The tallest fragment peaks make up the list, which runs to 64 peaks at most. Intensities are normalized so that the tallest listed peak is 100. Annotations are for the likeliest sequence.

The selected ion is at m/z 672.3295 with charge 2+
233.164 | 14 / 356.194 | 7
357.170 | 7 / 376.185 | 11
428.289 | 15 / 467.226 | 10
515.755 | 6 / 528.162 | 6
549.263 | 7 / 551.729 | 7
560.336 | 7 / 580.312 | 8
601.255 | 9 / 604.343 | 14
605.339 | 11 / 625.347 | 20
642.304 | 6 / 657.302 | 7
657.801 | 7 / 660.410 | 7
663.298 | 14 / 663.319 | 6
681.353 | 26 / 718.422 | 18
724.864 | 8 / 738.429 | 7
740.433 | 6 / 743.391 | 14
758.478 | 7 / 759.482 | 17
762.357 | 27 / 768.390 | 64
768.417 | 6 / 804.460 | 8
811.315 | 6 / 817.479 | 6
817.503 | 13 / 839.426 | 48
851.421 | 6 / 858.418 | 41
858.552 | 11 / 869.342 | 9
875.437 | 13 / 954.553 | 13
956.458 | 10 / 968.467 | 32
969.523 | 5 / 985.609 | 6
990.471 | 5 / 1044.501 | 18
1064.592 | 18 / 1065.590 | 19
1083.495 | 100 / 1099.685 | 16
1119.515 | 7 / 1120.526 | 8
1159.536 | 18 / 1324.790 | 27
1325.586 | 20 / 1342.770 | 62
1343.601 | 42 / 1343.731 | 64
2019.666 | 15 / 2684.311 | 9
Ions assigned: 467.226 y3, 580.312 y4, 681.353 y5, 768.390 y6, 839.426 y7, 968.467 y8, 1083.495 y9, 376.185 b3, 663.298 b6, 233.164 a2, 663.319 prec-H2O^2
Peptide call: FLDEASTLYER, probability 0.99
Modified residues: none
Calculated monoisotopic mass: 1342.6405 Da
Precursor error: +2.9 ppm
Likely co-fragmented peptide: FIQHVIPVFSR (2+), giving 605.339 y5, 625.347 b5, 718.422 y6, 738.429 b6, 954.553 y8

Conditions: Organism(s): Adineta vaga. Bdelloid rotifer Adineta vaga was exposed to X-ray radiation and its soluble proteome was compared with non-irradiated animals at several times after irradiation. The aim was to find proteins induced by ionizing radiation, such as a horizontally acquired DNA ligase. Recorded for this sample: material: whole animal soluble protein extract. Digested with trypsin. Analysis was carried out on timsTOF Pro.